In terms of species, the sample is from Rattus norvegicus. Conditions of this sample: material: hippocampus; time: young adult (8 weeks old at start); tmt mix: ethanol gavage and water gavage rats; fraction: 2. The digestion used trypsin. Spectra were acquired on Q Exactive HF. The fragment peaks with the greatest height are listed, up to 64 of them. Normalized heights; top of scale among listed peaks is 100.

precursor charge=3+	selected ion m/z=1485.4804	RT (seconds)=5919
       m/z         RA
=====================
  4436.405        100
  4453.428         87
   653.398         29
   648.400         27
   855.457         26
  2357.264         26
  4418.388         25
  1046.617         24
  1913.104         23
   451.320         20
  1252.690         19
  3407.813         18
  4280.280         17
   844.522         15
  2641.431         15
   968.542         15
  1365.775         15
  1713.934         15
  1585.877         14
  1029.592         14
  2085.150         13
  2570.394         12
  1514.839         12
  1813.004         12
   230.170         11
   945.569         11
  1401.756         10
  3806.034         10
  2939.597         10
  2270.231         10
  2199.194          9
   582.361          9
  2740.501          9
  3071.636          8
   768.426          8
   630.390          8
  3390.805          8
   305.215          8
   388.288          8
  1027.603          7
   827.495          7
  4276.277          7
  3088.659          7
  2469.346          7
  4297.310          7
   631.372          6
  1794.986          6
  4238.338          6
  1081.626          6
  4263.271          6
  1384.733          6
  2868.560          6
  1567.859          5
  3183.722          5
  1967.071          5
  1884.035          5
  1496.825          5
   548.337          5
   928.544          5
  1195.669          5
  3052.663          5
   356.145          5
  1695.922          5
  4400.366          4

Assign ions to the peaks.
653.40  y_3
648.40  b_3
855.46  y_5
2357.26  y_17
1046.62  b_7
1913.10  y_12
451.32  y_1
1252.69  y_9
844.52  b_5
968.54  y_6
1365.78  y_10
1713.93  b_13
1585.88  b_12
1029.59  b_7-NH3
2085.15  y_14
1514.84  b_11
1813.00  b_14
945.57  b_6
1401.76  b_10
2270.23  y_16
2199.19  y_15
582.36  y_2
3071.64  b_24-H2O
768.43  y_4
630.39  b_3-H2O
3390.81  y_27-H2O
305.22  tag ion
827.50  b_5-NH3
631.37  b_3-NH3
1794.99  b_14-H2O
1081.63  y_7
1384.73  b_10-NH3
1567.86  b_12-H2O
1967.07  b_16-H2O
1884.04  b_15
1496.83  b_11-H2O
548.34  int DK(tmtpro)
928.54  b_6-NH3
1195.67  y_8
356.15  int PEE
1695.92  b_13-H2O

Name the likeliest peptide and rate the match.
QSK(tmtpro)PVTTPEEIAQVATISANGDK(tmtpro)DIGNIISDAMK(tmtpro), almost certain, 99%

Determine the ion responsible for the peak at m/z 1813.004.
Peak at m/z 1813.004, assigned b_14: the first 14 residues (QSKPVTTPEEIAQV), charge 1+.

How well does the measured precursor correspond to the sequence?
m/z calculated: 1485.4805. Resulting error: 0.0 ppm.

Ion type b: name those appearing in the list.
b3, b5, b6, b7, b10, b11, b12, b13, b14 and b15.

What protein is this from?
60 kDa heat shock protein, mitochondrial (Hspd1, P63039), residues 158 to 191; number of other genes with the same peptide: 2.